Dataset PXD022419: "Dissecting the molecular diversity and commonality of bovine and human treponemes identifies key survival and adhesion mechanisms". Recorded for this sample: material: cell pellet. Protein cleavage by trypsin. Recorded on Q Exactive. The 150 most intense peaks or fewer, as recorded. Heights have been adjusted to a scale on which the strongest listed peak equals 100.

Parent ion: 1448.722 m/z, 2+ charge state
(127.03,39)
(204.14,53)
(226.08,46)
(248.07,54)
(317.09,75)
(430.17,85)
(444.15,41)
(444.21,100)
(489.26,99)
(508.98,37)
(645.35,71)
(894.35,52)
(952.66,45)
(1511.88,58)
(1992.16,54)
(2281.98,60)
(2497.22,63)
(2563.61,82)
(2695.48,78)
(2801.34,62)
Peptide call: SC[Carbamidomethyl]SILTDTADLANLSFVLSQDGVGIDGK (60%)
Observed mass: 2895.429 Da
Ion assignments: y2 204.14, b2 248.07, b3-H2O 317.09, b4-H2O 430.17, y5 489.26, y7 645.35